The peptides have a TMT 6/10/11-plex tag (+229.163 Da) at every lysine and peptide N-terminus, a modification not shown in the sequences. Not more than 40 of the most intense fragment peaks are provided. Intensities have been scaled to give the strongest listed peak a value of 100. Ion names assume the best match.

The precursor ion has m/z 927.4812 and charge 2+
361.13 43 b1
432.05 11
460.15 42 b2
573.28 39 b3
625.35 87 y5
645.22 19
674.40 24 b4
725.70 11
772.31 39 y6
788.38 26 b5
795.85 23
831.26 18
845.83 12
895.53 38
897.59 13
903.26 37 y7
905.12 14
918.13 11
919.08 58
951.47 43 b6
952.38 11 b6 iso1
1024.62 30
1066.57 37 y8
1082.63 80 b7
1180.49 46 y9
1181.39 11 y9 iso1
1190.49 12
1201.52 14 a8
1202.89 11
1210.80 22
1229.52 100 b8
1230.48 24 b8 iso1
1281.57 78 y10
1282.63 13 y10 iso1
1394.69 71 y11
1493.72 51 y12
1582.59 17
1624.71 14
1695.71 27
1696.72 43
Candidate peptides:
- MVLTNYMFPQQPR (0.99)
Mods: only the fixed ones | Formula: C81[13C]4H133N20[15N]O21S2 | Error: -2.8 ppm | Explained intensity: 69% | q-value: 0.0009 | Precursor neutral mass: 1852.948 Da | Order taken from the database: P9-R13

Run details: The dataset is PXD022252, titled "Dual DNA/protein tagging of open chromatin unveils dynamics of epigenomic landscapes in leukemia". The sample derives from Homo sapiens. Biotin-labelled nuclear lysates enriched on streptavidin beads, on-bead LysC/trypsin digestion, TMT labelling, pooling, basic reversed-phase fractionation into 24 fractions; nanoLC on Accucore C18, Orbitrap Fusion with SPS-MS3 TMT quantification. Experimental condition: material: nuclear lysate; extract: streptavidin enrichment of biotin-tagged chromatin proteins. Digestion was done with trypsin. The measurements used LTQ Orbitrap as the mass spectrometer and CID for fragmentation. MS2 resolution: low (0.5 m/z tolerance).